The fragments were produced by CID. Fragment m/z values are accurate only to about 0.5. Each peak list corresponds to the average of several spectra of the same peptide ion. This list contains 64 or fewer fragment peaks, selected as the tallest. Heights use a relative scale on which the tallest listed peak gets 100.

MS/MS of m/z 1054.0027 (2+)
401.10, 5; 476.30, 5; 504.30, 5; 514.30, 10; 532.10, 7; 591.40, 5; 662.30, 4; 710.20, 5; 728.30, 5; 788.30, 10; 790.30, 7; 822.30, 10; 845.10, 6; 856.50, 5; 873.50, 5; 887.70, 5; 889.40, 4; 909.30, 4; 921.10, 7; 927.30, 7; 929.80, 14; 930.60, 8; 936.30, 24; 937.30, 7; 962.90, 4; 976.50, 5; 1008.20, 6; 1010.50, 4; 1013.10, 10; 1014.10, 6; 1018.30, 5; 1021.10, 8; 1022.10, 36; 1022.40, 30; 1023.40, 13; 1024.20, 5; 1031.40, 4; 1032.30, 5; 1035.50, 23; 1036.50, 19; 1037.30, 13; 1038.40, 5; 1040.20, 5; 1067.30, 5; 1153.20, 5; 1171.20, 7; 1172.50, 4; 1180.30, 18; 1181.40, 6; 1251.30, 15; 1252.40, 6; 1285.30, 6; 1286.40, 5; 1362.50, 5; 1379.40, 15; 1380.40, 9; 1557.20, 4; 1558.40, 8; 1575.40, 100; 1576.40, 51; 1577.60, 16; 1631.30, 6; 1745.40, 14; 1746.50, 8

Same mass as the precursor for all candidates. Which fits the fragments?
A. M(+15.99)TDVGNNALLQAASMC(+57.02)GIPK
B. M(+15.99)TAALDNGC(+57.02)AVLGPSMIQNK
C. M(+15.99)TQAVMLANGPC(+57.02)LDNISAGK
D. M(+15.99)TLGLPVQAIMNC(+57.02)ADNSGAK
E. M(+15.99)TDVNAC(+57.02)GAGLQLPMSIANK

Option: D; peptide: M(+15.99)TLGLPVQAIMNC(+57.02)ADNSGAK.

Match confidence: high, 99%
Assigned peaks:
y15	1575.40
y15 13C	1576.40
b10-H2O	1022.40
y9	936.30
y11	1180.30
y12	1251.30
y13	1379.40
y17 or b16	1745.40
y18^2	929.80
b5-H2O	514.30
y15^2	788.30
y8	822.30
y13 13C	1380.40
y15-NH3	1558.40
y9 13C	937.30
b5	532.10
b9	927.30
b12	1285.30
y11 13C	1181.40
y12 13C	1252.40
b10	1040.20
b7-H2O	710.20
y13-NH3	1362.50
b4-H2O	401.10
b12 13C	1286.40
y10	1067.30
b7	728.30
b9-H2O	909.30
y7	662.30